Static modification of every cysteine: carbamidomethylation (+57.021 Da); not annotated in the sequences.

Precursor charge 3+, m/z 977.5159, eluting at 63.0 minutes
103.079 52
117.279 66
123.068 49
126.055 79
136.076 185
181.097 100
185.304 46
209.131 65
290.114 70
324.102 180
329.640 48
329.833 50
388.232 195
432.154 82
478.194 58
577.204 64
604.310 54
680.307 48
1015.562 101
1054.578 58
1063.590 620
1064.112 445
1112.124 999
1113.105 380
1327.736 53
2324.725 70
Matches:
- YCGVDLPPPGSTTSSKLQVLLLTDGVGR | possible
What each peak is:
103.079 52 unknown
117.279 66 unknown
123.068 49 unknown
126.055 79 unknown
136.076 185 Imm-Y
181.097 100 unknown
185.304 46 unknown
209.131 65 unknown
290.114 70 unknown
324.102 180 b2
329.640 48 unknown
329.833 50 unknown
388.232 195 y4
432.154 82 int(CGVD)
478.194 58 unknown
577.204 64 b5-H2O
604.310 54 y6
680.307 48 unknown
1015.562 101 unknown
1054.578 58 unknown
1063.590 620 y21(2+)
1064.112 445 unknown
1112.124 999 y22(2+)
1113.105 380 unknown
1327.736 53 unknown
2324.725 70 unknown

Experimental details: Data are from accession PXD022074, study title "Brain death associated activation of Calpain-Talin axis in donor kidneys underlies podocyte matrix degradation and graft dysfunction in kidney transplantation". The origin of the sample is Homo sapiens. Biopsies homogenised in RIPA with inhibitors; pools of five per outcome separated by SDS-PAGE, lanes cut into horizontal slices, in-gel reduction, alkylation and trypsin digestion; nano-UHPLC-MS/MS on Q Exactive HF, label-free. The sample: run type: fraction series; material: kidney cortex biopsy, pooled; fraction: gel slice 03. Protease used: trypsin. MS instrument: Q Exactive HF.